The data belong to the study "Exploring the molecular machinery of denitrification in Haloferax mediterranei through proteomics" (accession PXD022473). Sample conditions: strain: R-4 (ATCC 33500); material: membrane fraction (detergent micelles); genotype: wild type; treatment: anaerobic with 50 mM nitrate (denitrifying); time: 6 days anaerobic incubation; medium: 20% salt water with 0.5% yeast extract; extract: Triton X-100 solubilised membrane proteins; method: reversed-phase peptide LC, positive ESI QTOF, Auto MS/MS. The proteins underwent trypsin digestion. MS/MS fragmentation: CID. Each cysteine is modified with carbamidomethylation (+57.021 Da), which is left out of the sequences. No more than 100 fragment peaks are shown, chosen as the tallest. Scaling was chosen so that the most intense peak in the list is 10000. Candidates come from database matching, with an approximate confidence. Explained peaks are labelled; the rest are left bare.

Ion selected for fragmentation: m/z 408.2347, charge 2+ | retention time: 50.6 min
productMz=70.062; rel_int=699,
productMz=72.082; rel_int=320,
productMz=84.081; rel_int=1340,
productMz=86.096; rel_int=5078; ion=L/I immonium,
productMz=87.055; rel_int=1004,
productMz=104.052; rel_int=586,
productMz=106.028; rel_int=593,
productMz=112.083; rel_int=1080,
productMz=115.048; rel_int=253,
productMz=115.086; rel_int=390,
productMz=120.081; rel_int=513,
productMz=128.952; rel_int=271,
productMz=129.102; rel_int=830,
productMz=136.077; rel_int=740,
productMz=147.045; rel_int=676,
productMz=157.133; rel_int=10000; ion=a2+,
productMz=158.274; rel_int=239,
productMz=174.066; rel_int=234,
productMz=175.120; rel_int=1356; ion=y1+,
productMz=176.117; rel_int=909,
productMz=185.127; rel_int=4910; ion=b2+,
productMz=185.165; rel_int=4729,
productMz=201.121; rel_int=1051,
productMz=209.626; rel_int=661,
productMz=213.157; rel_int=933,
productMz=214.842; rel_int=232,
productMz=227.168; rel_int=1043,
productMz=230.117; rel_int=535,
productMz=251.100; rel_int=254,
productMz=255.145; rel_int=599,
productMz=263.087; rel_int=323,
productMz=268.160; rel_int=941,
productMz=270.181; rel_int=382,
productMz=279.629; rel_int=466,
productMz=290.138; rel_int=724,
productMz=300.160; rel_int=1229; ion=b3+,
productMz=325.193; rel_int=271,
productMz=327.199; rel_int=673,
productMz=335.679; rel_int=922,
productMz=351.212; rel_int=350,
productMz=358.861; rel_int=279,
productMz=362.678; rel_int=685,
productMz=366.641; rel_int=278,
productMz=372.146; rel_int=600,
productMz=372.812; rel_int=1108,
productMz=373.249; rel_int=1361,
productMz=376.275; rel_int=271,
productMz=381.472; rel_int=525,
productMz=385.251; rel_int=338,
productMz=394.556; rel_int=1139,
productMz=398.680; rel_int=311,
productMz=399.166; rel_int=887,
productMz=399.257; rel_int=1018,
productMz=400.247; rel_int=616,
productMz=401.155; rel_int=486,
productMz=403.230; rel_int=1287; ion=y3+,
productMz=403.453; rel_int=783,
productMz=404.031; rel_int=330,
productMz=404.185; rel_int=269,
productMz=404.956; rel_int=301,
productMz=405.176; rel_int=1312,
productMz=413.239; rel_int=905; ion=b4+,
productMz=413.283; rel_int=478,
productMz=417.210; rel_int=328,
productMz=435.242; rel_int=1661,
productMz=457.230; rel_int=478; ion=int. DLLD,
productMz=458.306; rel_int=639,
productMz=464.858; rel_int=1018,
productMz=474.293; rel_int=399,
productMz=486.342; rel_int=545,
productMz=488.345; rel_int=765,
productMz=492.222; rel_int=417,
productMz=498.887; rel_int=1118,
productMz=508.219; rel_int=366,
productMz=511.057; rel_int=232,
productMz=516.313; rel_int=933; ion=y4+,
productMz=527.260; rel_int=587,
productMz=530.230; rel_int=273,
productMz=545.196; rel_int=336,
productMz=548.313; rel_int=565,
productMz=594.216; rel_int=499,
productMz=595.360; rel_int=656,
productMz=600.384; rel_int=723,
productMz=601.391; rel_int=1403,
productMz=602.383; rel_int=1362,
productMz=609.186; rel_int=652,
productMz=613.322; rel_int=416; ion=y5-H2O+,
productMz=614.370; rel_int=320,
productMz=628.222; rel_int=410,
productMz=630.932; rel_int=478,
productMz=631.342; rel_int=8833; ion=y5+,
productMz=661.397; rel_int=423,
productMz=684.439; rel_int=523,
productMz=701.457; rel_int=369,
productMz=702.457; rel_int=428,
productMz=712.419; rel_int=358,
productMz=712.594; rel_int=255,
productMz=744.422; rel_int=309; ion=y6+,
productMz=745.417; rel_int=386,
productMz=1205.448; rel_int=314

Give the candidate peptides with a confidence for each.
AIDLLDR 99%